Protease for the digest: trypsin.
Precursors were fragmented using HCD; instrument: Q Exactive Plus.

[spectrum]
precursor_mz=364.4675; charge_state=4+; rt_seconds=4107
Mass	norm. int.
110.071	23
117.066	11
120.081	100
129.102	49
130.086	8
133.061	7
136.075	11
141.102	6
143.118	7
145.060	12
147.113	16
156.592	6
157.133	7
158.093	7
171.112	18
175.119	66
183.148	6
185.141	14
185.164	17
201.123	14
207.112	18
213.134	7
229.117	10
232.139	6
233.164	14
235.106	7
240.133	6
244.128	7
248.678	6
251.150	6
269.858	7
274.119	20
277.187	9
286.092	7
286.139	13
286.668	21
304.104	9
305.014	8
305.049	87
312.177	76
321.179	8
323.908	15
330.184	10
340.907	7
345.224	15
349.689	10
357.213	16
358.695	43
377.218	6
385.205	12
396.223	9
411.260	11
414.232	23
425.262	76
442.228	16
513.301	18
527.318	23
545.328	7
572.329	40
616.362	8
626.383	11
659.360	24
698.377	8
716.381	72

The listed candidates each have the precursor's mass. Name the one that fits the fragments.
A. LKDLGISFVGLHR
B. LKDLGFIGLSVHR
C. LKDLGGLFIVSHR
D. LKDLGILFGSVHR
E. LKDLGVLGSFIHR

E, LKDLGVLGSFIHR.

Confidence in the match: very high, 99%
Marked peaks: 175.119 = y1 | 312.177 = y2 | 156.592 = y2^2 | 425.262 = y3 | 213.134 = y3^2 | 572.329 = y4 | 286.668 = y4^2 | 659.360 = y5 | 330.184 = y5^2 | 716.381 = y6 | 358.695 = y6^2 | 357.213 = b3 | 527.318 = b5 | 626.383 = b6 | 158.093 = y1-NH3 | 321.179 = y5-H2O^2 | 698.377 = y6-H2O | 349.689 = y6-H2O^2 | 117.066 = int(GS-CO) | 143.118 = int(LG-CO) | 145.060 = int(GS) | 171.112 = int(LG) | 201.123 = int(DL-CO) | 207.112 = int(SF-CO) | 229.117 = int(DL) | 235.106 = int(SF) | 244.128 = int(KD) | 251.150 = int(IH) | 286.139 = int(DLG) | 385.205 = int(DLGV) | 414.232 = int(KDLG) | 110.071 = H immonium | 120.081 = F immonium